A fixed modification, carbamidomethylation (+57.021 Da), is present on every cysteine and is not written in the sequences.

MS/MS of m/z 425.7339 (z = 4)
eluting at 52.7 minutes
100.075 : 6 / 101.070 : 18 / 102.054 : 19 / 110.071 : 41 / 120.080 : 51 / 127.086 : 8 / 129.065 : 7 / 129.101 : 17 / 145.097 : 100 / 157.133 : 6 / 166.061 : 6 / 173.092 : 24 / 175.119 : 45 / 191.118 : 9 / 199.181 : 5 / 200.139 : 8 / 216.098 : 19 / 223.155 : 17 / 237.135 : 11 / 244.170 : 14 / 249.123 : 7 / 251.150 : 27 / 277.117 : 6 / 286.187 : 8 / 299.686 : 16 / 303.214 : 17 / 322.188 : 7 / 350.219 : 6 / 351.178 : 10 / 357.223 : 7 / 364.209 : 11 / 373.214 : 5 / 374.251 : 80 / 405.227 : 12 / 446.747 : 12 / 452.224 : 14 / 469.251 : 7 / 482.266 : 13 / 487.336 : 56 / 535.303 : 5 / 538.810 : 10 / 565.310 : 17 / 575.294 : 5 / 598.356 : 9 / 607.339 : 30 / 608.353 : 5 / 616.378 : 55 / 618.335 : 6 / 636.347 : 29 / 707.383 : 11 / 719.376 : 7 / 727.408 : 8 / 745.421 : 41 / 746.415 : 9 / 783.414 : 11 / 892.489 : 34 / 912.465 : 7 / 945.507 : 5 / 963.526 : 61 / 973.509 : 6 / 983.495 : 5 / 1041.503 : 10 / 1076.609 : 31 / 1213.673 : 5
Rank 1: TATNVHLAFEEIAKR (near certain)
Chemical formula: C75H122N22O23 | Calculated mass: 1698.9053 Da | Share of listed intensity explained: 81% | Backbone bonds with an ion: 11 of 14 | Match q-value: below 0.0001 | From protein: GTPase RAB7 (RAB7, A0A125YNJ9) | Residues: 382-396 | Neutral mass: 1698.906 Da
Marked peaks:
102.054 E immonium
110.071 H immonium
120.080 F immonium
145.097 a2
173.092 b2
175.119 y1
200.139 internal-AK
216.098 internal-TN
223.155 internal-HL-CO
237.135 internal-VH
244.170 y4^2+
249.123 internal-FE-CO
251.150 internal-HL
277.117 internal-FE
286.187 y2-NH3
299.686 y5-H2O^2+
303.214 y2
322.188 internal-HLA
350.219 internal-VHL
351.178 internal-NVH
357.223 y3-NH3
364.209 y6-H2O^2+
373.214 y6^2+
374.251 y3
405.227 y10^3+
446.747 y7^2+
452.224 internal-TNVH
469.251 b9-H2O^2+
482.266 y8^2+
487.336 y4
538.810 y9^2+
607.339 y10^2+
616.378 y5
727.408 y6-H2O
745.421 y6
892.489 y7
945.507 y8-H2O
963.526 y8
1076.609 y9
1213.673 y10

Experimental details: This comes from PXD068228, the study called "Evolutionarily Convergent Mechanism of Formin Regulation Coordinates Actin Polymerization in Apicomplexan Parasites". The sample is from Toxoplasma gondii ME49. Bead-bound proteins boiled in reducing buffer, partly separated on 12% Bis-Tris gel, Coomassie-stained, excised, reduced, alkylated, trypsin-digested in gel; 2 h C18 nanoLC on Orbitrap Eclipse, data-dependent HCD MS2. Sample details: strain: ME49; extract: in-gel tryptic digest. The sample was digested using trypsin. Analysis was carried out on Orbitrap Eclipse.